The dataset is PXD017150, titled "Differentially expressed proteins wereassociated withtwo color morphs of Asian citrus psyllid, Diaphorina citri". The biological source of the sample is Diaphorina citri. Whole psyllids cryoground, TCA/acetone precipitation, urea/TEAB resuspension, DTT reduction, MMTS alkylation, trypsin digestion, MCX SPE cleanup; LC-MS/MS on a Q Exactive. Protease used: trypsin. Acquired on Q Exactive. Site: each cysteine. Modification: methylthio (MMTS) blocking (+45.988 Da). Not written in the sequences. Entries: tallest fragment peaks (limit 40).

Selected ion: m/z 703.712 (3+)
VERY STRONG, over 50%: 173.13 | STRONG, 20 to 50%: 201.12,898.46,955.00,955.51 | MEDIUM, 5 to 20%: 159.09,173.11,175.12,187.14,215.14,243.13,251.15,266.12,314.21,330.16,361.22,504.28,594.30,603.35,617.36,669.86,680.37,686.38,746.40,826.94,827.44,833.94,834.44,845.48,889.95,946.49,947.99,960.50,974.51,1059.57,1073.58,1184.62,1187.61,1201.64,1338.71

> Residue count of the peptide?
A total of 18 residues.

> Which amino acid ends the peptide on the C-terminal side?
That is arginine (R).

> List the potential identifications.
SLLESQLHQVEVELE[+14.0157]SVR (prob. 0.85); else something else (prob. 0.15)

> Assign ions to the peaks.
a2 173.13 | y1 175.12 | b2 201.12 | LE-CO internal 215.14 | LE internal 243.13 | LH internal 251.15 | HQ internal 266.12 | b3 314.21 | LES internal 330.16 | y3 361.22 | y4 504.28 | y5 617.36 | y11++ 669.86 | y6 746.40 | y14++ 833.94 | y14++ M+1 834.44 | y7 845.48 | y15-NH3++ 889.95 | y15++ 898.46 | y16-NH3++ 946.49 | y16++ 955.00 | y16++ M+1 955.51 | y8 974.51 | y9 1073.58 | y10-NH3 1184.62 | y10 1201.64 | y11 1338.71

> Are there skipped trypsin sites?
None were missed.